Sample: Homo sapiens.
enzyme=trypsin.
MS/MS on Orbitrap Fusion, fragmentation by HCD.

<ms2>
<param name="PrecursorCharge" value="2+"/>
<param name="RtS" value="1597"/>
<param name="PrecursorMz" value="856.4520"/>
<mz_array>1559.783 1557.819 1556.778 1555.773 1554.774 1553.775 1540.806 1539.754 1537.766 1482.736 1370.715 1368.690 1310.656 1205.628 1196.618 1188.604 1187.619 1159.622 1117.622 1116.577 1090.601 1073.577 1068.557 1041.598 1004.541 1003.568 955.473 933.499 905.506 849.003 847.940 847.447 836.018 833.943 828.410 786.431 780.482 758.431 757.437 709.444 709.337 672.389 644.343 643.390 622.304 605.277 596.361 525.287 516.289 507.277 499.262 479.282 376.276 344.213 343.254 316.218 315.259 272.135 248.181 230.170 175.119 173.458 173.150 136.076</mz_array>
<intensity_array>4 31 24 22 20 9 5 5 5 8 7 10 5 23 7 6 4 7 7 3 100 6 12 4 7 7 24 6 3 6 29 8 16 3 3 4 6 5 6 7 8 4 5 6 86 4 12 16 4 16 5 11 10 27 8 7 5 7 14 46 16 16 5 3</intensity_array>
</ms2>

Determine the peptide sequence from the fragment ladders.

The precursor, m/z 856.4520 with charge state 2+, has neutral mass 1710.889 Da.

y series, C-terminal residue first, counted from water plus a proton (19.018):
y1 175.119: +156.101 = R
y 516.289: +341.170 = residues not identified by this step
y 644.343: +128.054 = Q
y 757.437: +113.094 = L/I
y 1003.568: +246.131 = a gap that may be F + V (this step gives no order)
y 1090.601: +87.033 = S
y 1205.628: +115.027 = possibly D
y 1368.690: +163.062 = Y
From: last y ion; to: whole peptide (MH+); difference: 343.21 = N with the terminal +229.16

b series read N-terminus first; origin at a proton (1.007):
b1 344.213: +343.206 = N with the terminal +229.16
b2 507.277: +163.064 = Y
b3 622.304: +115.027 = possibly D
b4 709.337: +87.033 = S
b6 955.473: +246.136 = a gap that may be F + V (this step gives no order)
b7 1068.557: +113.084 = L/I
b8 1196.618: +128.061 = Q
b9 1310.656: +114.038 = N
Interval from the last b ion to the full peptide (MH+ less H2O): 383.23 = residues not identified by this step

Between the cleavages of b 1310.656 and y 175.119, by the precursor mass: 227.13 = a gap that may be A + R, or L/I + N, or Q + V (this step gives no order)

That gives [TMT6plex]-NY(115.027 Da)S(246.136 Da)LQN(227.13 Da)R; these steps do not settle the rest. Leu and Ile weigh the same, so both are written L.

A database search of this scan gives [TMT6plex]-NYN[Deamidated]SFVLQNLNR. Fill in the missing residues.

N[Deamidated] accounts for the 115.027 gap (calc. 115.027).
FV accounts for the 246.136 gap (calc. 246.137).
LN accounts for the 227.13 gap (calc. 227.127).
Its calculated mass is 1710.889 Da, and the precursor gives 1710.889.

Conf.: almost certain, 99%
Assignments: immonium Y = 136.076 | y1 = 175.119 | whole tag = 230.170 | y2-NH3 = 272.135 | a1 = 316.218 | b1 = 344.213 | a2 = 479.282 | y4-NH3 = 499.262 | b2 = 507.277 | y4 = 516.289 | b3-NH3 = 605.277 | b3 = 622.304 | y5 = 644.343 | b4 = 709.337 | y6 = 757.437 | prec-H2O 2+ = 847.447 | prec-NH3 2+ = 847.940 | b6 = 955.473 | y8 = 1003.568 | b7 = 1068.557 | y9-NH3 = 1073.577 | y9 = 1090.601 | y10-H2O = 1187.619 | y10-NH3 = 1188.604 | b8 = 1196.618 | y10 = 1205.628 | b9 = 1310.656 | y11 = 1368.690